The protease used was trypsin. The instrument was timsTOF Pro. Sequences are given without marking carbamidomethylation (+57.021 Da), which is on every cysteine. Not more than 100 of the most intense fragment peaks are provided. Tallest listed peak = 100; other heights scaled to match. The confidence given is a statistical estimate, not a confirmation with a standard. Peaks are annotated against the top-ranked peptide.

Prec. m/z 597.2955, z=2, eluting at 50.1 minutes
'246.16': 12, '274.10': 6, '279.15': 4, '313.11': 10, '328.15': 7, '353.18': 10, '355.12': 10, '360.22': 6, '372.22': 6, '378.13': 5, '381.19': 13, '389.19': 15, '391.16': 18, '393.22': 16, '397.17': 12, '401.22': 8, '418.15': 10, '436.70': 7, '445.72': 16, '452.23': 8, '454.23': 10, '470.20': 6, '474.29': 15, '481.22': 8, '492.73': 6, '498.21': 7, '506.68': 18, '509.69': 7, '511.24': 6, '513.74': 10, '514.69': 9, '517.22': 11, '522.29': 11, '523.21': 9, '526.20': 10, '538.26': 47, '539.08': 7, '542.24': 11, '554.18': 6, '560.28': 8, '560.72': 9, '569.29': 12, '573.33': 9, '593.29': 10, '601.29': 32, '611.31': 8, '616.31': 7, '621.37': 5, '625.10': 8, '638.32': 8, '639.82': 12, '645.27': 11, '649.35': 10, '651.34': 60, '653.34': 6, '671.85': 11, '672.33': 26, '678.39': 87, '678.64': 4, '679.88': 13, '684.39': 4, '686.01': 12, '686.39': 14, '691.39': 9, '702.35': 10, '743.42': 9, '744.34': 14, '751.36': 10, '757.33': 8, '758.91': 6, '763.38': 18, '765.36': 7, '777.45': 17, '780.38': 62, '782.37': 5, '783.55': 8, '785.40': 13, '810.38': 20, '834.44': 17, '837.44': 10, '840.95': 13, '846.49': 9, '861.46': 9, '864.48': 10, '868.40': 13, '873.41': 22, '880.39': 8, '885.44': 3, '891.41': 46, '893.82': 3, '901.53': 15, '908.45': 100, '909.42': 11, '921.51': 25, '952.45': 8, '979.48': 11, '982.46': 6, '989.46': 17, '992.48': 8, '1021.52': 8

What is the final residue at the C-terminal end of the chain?
Arginine (R).

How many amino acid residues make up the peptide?
Its length is 10 residues.

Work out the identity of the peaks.
246.16 (y2 +AR), 538.26 (y4 +YE), 651.34 (y5 +L), 780.38 (y6 +E), 908.45 (y7 +Q), 1021.52 (y8 +L), 763.38 (y6-NH3), 891.41 (y7-NH3), 445.72 (y7-H2O 2+), 397.17 (b4-NH3), 526.20 (b5-NH3), 638.32 (b6-H2O)

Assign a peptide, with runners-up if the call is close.
DGLQELYEAR, probability 0.99

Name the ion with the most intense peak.
m/z 908.45 is labelled y7, which refers to the last 7 residues (QELYEAR), charge 1+.